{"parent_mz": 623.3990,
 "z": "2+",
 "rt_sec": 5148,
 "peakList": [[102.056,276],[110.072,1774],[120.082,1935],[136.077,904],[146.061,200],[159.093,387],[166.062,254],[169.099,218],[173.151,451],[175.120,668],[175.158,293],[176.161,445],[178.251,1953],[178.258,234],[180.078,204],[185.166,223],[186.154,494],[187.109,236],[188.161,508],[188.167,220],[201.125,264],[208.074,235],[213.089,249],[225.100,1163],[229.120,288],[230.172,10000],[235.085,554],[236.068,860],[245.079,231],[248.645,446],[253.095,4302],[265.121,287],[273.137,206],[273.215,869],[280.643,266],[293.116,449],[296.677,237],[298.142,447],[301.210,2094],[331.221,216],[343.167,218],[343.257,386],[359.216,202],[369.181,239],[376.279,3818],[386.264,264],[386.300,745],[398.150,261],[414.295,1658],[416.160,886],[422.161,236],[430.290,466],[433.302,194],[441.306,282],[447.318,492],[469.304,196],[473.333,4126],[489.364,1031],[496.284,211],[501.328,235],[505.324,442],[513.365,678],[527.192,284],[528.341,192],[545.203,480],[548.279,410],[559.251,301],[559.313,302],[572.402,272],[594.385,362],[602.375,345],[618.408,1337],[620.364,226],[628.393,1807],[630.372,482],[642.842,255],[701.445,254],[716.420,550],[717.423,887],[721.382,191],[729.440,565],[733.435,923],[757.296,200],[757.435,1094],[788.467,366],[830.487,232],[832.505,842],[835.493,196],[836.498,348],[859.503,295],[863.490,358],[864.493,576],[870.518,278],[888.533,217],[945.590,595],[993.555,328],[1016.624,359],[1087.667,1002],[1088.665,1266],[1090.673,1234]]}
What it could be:
  (tmt)-GLLDELK(tmt) [85%]
Modified residues: a TMT 6/10/11-plex tag on the N-terminus and a TMT 6/10/11-plex tag on K7; Calculated monoisotopic mass: 1244.7746 Da; Intensity explained: 30%; Backbone bonds with an ion: 4 of 6; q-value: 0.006; Observed mass: 1244.783 Da; Order not fixed by the main ion series: G1-L3
Peak annotations:
y1	376.279
y2	489.364
y3	618.408
y4	733.435
b3	513.365
b4	628.393
b5	757.435
b6	870.518
a5	729.440
imm E	102.056
intact tag	230.172

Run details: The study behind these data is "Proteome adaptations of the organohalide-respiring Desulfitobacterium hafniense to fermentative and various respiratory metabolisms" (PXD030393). The sample under study is from Desulfitobacterium hafniense DCB-2. Experimental condition: strain: DCB-2; material: cells; extract: OFF-Gel peptide fraction; fraction: 02. Digested with trypsin. Instrument: Orbitrap Fusion Lumos (fragmentation by HCD).